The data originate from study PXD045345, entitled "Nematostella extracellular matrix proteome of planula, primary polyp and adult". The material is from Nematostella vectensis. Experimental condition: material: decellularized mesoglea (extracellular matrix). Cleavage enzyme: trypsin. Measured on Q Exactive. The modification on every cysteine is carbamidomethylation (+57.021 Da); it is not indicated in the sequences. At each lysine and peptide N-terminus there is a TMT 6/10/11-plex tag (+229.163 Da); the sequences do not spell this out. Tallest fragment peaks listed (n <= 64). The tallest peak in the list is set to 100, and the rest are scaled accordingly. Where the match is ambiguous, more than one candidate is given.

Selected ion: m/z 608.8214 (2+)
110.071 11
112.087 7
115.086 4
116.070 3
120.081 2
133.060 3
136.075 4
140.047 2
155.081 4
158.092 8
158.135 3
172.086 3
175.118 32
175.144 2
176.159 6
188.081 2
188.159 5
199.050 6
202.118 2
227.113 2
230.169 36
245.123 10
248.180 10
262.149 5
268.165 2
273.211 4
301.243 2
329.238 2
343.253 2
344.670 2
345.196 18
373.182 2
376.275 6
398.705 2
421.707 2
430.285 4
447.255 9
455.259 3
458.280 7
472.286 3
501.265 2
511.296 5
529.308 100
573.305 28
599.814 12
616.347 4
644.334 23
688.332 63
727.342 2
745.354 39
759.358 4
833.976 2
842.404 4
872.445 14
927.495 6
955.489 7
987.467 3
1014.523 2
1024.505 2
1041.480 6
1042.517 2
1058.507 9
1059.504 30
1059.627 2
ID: DLDDGPLSR
Estimated confidence: 0.99
PTMs: only the fixed ones; Elemental formula: C48[13C]4H86N13[15N]O19; Error: -1.3 ppm; Intensity explained: 74%; Bonds covered: 8 of 8; From protein: Muscle, skeletal, receptor tyrosine kinase-like protein (A0A1C9KCX0); Protein positions: 239-247; Organism: Nematostella vectensis; Measured neutral mass: 1215.628 Da; Residues whose order the peaks leave open: none
Assigned peaks: 112.087 [imm R-NH3], 155.081 [int. GP], 158.092 [y(1)-NH3], 175.118 [y(1)], 230.169 [intact tag], 245.123 [y(2)-NH3], 262.149 [y(2)], 268.165 [int. GPL], 345.196 [b(1)], 430.285 [a(2)], 455.259 [y(4)-NH3], 458.280 [b(2)], 472.286 [y(4)], 511.296 [y(5)-H2O], 529.308 [y(5)], 573.305 [b(3)], 599.814 [prec-H2O²⁺], 644.334 [y(6)], 688.332 [b(4)], 727.342 [b(5)-H2O], 745.354 [b(5)], 759.358 [y(7)], 842.404 [b(6)], 872.445 [y(8)], 927.495 [a(7)], 955.489 [b(7)], 1014.523 [a(8)], 1024.505 [b(8)-H2O], 1042.517 [b(8)]